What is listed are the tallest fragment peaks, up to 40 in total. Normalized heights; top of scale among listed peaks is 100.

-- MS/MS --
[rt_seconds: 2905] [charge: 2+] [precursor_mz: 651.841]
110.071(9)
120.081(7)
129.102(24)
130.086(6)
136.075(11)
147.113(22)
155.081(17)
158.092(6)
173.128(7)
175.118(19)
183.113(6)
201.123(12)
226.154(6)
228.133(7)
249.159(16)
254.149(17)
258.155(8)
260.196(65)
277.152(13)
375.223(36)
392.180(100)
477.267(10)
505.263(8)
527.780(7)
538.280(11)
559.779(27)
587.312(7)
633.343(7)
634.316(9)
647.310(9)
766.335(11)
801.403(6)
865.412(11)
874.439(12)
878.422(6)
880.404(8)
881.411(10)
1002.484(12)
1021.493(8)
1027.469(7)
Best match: IAPGVVDTQM(+15.99)QK
Probability correct: 0.90
Also possible: none
Chemical formula: C55H95N15O19S
Share of listed intensity explained: 22%
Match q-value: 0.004
Marked peaks:
129.102	y1-H2O
130.086	y1-NH3
147.113	y1
527.780	y10-CH4SO 2+
559.779	y10 2+
587.312	y5-CH4SO
766.335	y6
801.403	y7-CH4SO
865.412	y7
1021.493	y9

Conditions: The digestion used trypsin. Fragmentation was carried out by HCD.